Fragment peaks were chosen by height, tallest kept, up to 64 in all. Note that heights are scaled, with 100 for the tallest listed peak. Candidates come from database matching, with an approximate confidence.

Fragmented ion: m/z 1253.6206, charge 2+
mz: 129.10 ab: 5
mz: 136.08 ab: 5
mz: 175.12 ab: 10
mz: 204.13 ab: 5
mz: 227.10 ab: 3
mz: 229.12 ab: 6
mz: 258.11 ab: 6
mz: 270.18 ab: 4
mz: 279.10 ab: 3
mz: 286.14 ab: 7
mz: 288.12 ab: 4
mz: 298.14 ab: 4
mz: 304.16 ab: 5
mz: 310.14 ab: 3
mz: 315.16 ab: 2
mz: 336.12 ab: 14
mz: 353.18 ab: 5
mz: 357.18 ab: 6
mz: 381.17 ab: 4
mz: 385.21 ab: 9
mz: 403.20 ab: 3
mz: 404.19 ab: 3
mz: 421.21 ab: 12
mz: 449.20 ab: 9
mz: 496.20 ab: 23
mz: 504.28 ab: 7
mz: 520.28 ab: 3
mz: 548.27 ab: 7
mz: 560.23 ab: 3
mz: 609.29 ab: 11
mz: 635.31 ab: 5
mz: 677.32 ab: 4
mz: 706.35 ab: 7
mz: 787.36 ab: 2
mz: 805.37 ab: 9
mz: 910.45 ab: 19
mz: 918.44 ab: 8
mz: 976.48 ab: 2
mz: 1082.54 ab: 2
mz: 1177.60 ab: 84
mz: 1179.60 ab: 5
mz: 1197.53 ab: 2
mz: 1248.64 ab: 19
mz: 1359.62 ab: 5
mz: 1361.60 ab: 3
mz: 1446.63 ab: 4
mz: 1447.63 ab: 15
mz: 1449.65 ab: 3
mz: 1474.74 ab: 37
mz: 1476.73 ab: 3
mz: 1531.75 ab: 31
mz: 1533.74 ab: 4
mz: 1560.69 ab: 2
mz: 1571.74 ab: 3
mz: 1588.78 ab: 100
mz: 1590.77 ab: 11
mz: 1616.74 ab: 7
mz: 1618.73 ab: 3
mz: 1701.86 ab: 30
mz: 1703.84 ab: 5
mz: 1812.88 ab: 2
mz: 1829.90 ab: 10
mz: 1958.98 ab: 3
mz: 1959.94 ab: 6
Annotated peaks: 136.08 imm Y, 175.12 y1, 227.10 internal PE, 229.12 internal VE, 258.11 internal EQ, 270.18 internal GLV, 279.10 b2, 286.14 internal DGL, 298.14 internal PEA, 304.16 y2, 336.12 b3, 357.18 internal VEQ, 385.21 internal DGLV, 403.20 internal AMSI, 421.21 a4, 449.20 b4, 504.28 y4, 520.28 a5, 548.27 b5, 635.31 y5, 677.32 b6, 706.35 y6, 787.36 b7-H2O, 805.37 b7, 910.45 y8, 918.44 b8, 1177.60 y11, 1248.64 y12, 1474.74 y14, 1531.75 y15, 1571.74 y16-NH3, 1588.78 y16, 1701.86 y17, 1812.88 y18-NH3, 1829.90 y18, 1958.98 y19
ID: YDGLVEQIGGPEAPGIGFAMSIER (99%)
Modified residues: none
Theoretical neutral mass: 2505.2210 Da
Mass error: +2.3 ppm
Share of listed intensity explained: 77%
Backbone bonds with an ion: 17 of 23
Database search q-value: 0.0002
Source protein: Histidine--tRNA ligase (hisS, O32039)
Protein's organism: Bacillus subtilis
Observed mass: 2505.227 Da

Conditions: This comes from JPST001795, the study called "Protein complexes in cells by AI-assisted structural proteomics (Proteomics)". Organism(s): Bacillus subtilis subsp. subtilis str. 168. Conditions of this sample: strain: 168. The proteins underwent trypsin digestion. Instrument = Q Exactive.